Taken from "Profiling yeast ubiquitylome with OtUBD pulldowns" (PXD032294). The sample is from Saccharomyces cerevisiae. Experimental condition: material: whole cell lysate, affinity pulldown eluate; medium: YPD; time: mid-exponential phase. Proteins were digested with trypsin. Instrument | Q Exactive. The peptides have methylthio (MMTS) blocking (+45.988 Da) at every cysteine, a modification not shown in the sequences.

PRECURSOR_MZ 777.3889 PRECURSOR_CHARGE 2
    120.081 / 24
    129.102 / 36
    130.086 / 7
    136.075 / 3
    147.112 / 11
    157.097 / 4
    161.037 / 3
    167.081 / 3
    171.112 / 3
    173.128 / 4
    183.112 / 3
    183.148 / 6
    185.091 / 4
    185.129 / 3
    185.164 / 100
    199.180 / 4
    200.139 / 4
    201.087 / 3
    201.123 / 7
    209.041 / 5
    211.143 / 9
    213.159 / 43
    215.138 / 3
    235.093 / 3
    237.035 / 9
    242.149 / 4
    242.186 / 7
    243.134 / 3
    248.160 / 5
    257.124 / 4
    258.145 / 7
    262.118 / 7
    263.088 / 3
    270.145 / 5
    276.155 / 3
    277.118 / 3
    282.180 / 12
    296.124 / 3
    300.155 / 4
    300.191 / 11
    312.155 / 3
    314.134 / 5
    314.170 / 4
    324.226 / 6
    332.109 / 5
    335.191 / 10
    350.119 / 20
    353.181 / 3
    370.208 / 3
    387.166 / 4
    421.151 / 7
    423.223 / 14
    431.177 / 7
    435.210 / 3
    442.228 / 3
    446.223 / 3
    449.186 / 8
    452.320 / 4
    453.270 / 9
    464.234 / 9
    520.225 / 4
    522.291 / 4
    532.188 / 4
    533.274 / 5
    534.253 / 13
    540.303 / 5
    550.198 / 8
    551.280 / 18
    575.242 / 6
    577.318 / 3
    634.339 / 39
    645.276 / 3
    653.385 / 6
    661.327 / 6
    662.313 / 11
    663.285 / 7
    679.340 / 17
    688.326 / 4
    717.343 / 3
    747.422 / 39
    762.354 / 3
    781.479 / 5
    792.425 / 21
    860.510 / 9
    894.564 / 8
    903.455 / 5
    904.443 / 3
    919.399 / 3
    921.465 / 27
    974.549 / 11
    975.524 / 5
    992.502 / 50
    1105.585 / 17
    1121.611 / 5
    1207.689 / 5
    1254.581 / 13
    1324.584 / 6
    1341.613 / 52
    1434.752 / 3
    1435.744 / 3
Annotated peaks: 147.11: y1, 276.16: y2, 423.22: y3, 551.28: y4, 679.34: y5, 792.43: y6, 921.47: y7, 992.50: y8, 1105.59: y9, 1254.58: y10, 1341.61: y11, 213.16: b2, 300.19: b3, 449.19: b4, 762.35: b7, 129.10: y1-18, 130.09: y1-17, 258.15: y2-18, 533.27: y4-18, 534.25: y4-17, 661.33: y5-18, 662.31: y5-17, 903.46: y7-18, 904.44: y7-17, 1324.58: y11-17, 282.18: b3-18, 431.18: b4-18, 185.16: a2, 173.13: IS-28 internal, 183.11: IS-18 internal, 185.13: LA internal, 201.09: AE internal, 201.12: IS internal, 209.04: SC-28 internal, 215.14: EL-28 internal, 235.09: CL-28 internal, 237.04: SC internal, 242.15: LQ internal, 243.13: EL internal, 257.12: QQ internal, 263.09: CL internal, 277.12: FE internal, 314.17: LAE internal, 332.11: ISC-18 internal, 350.12: ISC internal, 370.21: LQQ internal, 442.23: AELQ internal, 120.08: Imm-F
Sequence: VISCLAELQQFEK [0.99]
Modified residues: only the fixed ones | Elemental formula: C68H112N16O21S2 | Matched intensity: 66% | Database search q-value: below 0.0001 | Source protein: Clathrin heavy chain (CHC1, P22137) | Protein positions: 492-504 | Species: Saccharomyces cerevisiae